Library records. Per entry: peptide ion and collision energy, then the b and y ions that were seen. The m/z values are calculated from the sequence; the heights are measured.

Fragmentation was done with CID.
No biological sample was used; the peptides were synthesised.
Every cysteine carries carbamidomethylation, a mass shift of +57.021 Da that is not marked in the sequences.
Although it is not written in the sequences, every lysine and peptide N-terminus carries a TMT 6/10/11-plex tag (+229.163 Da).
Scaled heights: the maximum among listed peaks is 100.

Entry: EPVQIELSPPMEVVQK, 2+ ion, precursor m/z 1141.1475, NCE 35
359.213 <10> b1, 376.276 <6> y1, 456.266 <3> b2, 504.334 <9> y2, 555.334 <7> b3, 578.833 <2> y8 2+
603.403 <10> y3, 683.393 <23> b4, 702.471 <8> y4, 796.477 <17> b5, 831.514 <4> y5, 925.519 <33> b6
962.045 <2> y15 2+, 962.554 <3> y6, 1038.603 <37> b7, 1059.607 <14> y7, 1125.635 <44> b8, 1156.660 <100> y8
1222.688 <1> b9, 1243.692 <39> y9, 1356.776 <19> y10, 1450.781 <1> b11, 1485.818 <20> y11, 1579.824 <3> b12
1598.902 <9> y12, 1678.892 <3> b13, 1726.961 <3> y13, 1777.961 <3> b14, 1906.019 <5> b15, 1923.082 <12> y15

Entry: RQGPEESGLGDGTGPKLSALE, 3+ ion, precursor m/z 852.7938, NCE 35
386.271 <1> b1, 399.227 <5> b5 2+, 463.748 <5> b6 2+, 507.264 <2> b7 2+, 522.319 <2> y8 2+, 532.298 <1> y5
535.775 <5> b8 2+, 571.351 <1> b3, 592.317 <5> b9 2+, 620.828 <4> b10 2+, 658.867 <1> y11 2+, 678.341 <100> b11 2+
706.852 <4> b12 2+, 743.919 <3> y13 2+, 757.376 <9> b13 2+, 772.430 <2> y14 2+, 785.887 <6> b14 2+, 797.447 <8> b5
815.946 <6> y15 2+, 834.413 <13> b15 2+, 926.489 <2> b6, 986.608 <5> y7, 993.515 <1> y18 2+, 1013.521 <3> b7
1043.630 <7> y8, 1069.584 <2> b17 2+, 1070.543 <3> b8, 1113.100 <3> b18 2+, 1144.677 <2> y9, 1148.619 <3> b19 2+
1183.627 <4> b9, 1201.699 <34> y10, 1240.648 <1> b10, 1355.675 <4> b11, 1373.747 <2> y12

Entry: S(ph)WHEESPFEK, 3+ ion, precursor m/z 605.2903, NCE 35
326.697 <4> y3 2+, 360.657 <14> b3 2+, 375.223 <83> y4 2+, 376.276 <68> y1, 397.169 <8> b1, 418.739 <25> y5 2+
425.178 <34> b4 2+, 483.261 <2> y6 2+, 489.700 <53> b5 2+, 505.318 <51> y2, 533.216 <85> b6 2+, 547.782 <13> y7 2+
581.742 <19> b7 2+, 583.248 <28> b2, 616.311 <4> y8 2+, 652.387 <38> y3, 655.276 <13> b8 2+, 709.351 <10> y9 2+
719.798 <13> b9 2+, 720.307 <27> b3, 749.440 <100> y4, 836.472 <40> y5, 849.349 <4> b4, 965.514 <10> y6
978.392 <11> b5, 1065.424 <8> b6, 1094.557 <3> y7

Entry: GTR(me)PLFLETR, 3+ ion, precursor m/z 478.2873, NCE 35
175.119 <6> y1, 259.650 <2> y4 2+, 276.167 <31> y2, 279.682 <3> b3 2+, 287.192 <32> b1, 328.208 <10> b4 2+
333.184 <3> y5 2+, 384.750 <6> b5 2+, 388.239 <100> b2, 405.209 <13> y3, 438.253 <48> y7 2+, 458.284 <18> b6 2+
514.826 <21> b7 2+, 518.293 <2> y4, 523.311 <29> y8 2+, 558.356 <4> b3, 573.835 <24> y9 2+, 579.348 <100> b8 2+
629.871 <17> b9 2+, 655.409 <14> b4, 665.362 <16> y5, 768.493 <2> b5, 778.446 <1> y6, 875.499 <2> y7
915.561 <1> b6, 1258.736 <1> b9

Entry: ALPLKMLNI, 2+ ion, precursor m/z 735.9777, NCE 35
301.207 <20> b1, 414.291 <28> b2, 424.267 <2> y5 2+, 490.269 <8> y4, 491.347 <11> b5 2+, 511.344 <1> b3
529.336 <11> y7 2+, 556.867 <29> b6 2+, 585.878 <35> y8 2+, 613.409 <30> b7 2+, 624.428 <5> b4, 670.430 <100> b8 2+
847.527 <5> y5, 960.611 <1> y6, 981.686 <1> b5, 1057.664 <46> y7, 1112.727 <2> b6, 1170.748 <11> y8
1225.811 <2> b7

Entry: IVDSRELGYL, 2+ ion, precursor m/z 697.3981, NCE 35
295.165 <1> y2, 343.254 <10> b1, 400.745 <2> b5 2+, 442.323 <7> b2, 465.271 <4> y4, 521.808 <3> b7 2+
550.319 <6> b8 2+, 557.350 <95> b3, 631.851 <20> b9 2+, 644.382 <2> b4, 837.446 <100> y7, 952.473 <5> y8
1051.542 <11> y9

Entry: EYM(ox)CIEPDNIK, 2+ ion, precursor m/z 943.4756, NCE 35
359.213 <14> b1, 376.276 <27> y1, 489.360 <8> y2, 522.276 <15> b2, 603.403 <94> y3, 669.312 <6> b3
718.430 <4> y4, 815.482 <100> y5, 829.342 <10> b4, 944.525 <6> y6, 1057.609 <11> y7, 1071.469 <50> b6
1168.522 <2> b7, 1217.640 <12> y8, 1283.549 <45> b8, 1364.675 <4> y9, 1397.591 <5> b9, 1510.676 <10> b10
1527.739 <5> y10